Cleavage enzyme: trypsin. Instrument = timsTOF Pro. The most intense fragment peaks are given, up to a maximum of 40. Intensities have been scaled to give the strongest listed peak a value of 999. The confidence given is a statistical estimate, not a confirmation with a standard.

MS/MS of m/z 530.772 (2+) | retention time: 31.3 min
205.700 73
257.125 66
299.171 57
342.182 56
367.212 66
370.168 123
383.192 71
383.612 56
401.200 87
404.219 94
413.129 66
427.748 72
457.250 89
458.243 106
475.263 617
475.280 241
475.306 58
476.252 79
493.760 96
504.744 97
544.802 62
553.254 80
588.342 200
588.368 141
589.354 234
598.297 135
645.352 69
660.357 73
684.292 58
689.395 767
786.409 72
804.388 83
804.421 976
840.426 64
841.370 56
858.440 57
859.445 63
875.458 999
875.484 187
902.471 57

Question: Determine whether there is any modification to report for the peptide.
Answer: None to report.

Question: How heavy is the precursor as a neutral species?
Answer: 1059.529 Da, i.e. (m/z − 1.00728) × 2.

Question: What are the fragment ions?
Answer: y_3 (404.219), y_4 (475.263), y_5 (588.342), y_6 (689.395), y_7 (804.421), y_8 (875.458), b_3 (257.125), y_4-H2O (457.250), y_4-NH3 (458.243), y_7-H2O (786.409), y_8-NH3 (858.440), internal-ADTL (401.200), y_8-NH3 iso1 (859.445)

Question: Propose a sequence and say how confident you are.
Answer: {"GQADTLATQR": "99%"}

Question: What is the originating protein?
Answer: Eukaryotic translation initiation factor 3 subunit A (tif32, O74760), residues 572 to 581.

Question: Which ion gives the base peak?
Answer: Peak m/z 875.458 -> y_8: the last 8 residues (ADTLATQR), charge 1+.

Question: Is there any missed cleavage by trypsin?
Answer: Zero.